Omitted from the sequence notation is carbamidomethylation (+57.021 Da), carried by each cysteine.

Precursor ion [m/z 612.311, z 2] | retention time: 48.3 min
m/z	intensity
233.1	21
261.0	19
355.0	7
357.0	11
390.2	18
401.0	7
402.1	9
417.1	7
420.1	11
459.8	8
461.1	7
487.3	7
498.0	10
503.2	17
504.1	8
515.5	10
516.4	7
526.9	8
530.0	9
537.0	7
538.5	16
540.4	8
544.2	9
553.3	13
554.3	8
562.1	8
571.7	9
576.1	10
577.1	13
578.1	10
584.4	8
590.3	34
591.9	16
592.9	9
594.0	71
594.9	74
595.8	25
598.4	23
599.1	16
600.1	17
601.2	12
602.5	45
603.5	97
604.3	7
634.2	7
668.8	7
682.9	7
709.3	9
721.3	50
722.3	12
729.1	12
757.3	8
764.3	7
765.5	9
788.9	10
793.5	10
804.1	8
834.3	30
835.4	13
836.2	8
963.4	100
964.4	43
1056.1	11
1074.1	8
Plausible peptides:
* FIELSDVGSEK, probability 0.99
PTMs: none; Explained intensity: 42%; Backbone bonds with an ion: 5 of 10; Neutral mass: 1222.607 Da; Order taken from the database: F1-I2, D6-V7, G8-K11
Assignments: {"233.1": "a2+", "261.0": "b2+", "390.2": "b3+", "420.1": "y4+", "503.2": "b4+", "590.3": "b5+", "603.5": "p-H2O++", "634.2": "y6+", "721.3": "y7+", "722.3": "y7+ 13C", "834.3": "y8+", "835.4": "y8+ 13C", "963.4": "y9+", "964.4": "y9+ 13C"}

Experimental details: Peptides were generated by digestion with trypsin. The data were collected using CID fragmentation. Low-resolution MS/MS; allow 0.5 m/z on fragment masses.